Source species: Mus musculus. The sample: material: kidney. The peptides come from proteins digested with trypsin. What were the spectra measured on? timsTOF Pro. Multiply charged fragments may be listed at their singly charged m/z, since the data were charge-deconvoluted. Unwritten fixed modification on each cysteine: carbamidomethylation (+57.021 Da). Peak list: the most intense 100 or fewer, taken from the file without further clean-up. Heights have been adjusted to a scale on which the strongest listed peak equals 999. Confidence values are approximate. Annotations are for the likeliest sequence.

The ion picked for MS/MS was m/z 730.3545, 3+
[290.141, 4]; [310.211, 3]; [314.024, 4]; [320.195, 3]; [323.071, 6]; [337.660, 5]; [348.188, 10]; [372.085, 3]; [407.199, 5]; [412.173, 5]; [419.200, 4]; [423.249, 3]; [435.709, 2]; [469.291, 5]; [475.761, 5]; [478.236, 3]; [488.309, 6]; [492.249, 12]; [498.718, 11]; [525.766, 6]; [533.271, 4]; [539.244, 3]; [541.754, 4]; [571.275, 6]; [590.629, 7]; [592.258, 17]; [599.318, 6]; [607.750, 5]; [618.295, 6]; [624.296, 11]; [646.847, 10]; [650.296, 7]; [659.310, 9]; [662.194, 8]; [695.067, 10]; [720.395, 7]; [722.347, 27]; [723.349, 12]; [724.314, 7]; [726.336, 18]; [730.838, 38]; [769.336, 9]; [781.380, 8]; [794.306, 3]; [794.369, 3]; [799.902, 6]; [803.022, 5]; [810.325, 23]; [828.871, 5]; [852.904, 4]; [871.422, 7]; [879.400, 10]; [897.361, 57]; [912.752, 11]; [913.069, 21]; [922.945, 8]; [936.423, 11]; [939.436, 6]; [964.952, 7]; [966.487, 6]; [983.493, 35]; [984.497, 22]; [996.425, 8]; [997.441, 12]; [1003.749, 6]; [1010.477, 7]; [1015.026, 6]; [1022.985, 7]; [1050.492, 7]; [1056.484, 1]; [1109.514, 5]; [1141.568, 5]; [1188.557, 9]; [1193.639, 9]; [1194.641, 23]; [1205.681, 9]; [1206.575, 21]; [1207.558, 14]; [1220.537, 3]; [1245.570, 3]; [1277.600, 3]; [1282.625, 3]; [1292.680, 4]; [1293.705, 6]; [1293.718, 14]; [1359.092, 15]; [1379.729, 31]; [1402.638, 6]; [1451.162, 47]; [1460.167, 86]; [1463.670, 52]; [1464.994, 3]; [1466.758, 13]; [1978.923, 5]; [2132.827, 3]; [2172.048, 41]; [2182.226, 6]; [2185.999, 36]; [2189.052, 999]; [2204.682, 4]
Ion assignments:
2189.052,p
897.361,y_8
983.493,b_8
1379.729,b_12
810.325,y_7
984.497,b_8 iso1
1206.575,y_11
592.258,y_5
1466.758,b_13
492.249,b_8++
498.718,y_9++
348.188,b_2
646.847,b_11++
1188.557,y_11-H2O
1193.639,b_10
659.310,b_5-NH3
996.425,y_9
1109.514,y_10
407.199,b_6++
1292.680,b_11
320.195,a_2
1277.600,y_12
Peptide: K(+72.02)FAQEHVAPLVSSMDENSK
Assignment confidence: less likely, 35%
Not ruled out: something unlisted [more likely than not, 65%]